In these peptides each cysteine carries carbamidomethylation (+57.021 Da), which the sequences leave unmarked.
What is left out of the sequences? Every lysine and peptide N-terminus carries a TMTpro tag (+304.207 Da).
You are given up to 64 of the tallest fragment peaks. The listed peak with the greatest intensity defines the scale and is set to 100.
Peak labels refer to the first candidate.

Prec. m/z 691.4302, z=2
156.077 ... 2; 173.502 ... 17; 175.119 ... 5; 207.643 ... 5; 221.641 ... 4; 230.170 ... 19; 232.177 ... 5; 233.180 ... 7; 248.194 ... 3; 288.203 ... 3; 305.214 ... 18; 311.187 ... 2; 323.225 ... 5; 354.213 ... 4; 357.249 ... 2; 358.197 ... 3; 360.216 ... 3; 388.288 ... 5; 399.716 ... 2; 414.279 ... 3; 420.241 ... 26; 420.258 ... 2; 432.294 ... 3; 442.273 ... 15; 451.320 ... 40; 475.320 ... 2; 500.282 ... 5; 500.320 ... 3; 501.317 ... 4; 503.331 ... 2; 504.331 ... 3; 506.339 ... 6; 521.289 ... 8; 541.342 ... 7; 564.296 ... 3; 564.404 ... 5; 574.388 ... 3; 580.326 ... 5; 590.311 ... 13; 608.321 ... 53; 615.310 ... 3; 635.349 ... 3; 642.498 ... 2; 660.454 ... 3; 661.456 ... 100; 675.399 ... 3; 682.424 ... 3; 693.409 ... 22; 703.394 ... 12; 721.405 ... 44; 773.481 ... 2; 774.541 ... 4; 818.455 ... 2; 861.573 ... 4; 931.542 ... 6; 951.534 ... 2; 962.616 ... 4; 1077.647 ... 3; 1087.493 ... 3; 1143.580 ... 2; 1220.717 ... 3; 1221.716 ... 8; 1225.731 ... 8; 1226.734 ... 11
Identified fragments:
mz,ion
305.214,cleaved tag
420.241,b1
451.320,y1
521.289,b2
564.404,y2
580.326,a3
590.311,b3-18
608.321,b3
661.456,y3
682.424,parent-18(2+)
693.409,a4
703.394,b4-18
721.405,b4
774.541,y4
818.455,b5
861.573,y5
931.542,b6
962.616,y6
First choice: DTSIPLK (almost certain, 99%)
Mass error: -1.1 ppm; Explained intensity: 63%; Backbone bonds with an ion: 6 of 6; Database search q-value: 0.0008; Protein: Sortilin-related VPS10 domain containing receptor 2 (Sorcs2, D3ZW09); Protein's organism: Rattus norvegicus

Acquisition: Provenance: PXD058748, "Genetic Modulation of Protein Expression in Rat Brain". The sample under study is from Rattus norvegicus. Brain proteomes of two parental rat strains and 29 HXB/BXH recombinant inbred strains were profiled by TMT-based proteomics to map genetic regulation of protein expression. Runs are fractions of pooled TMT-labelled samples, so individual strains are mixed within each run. Sample details: material: whole brain. Proteolytic enzyme: trypsin. Run on Orbitrap Fusion, fragmented with HCD.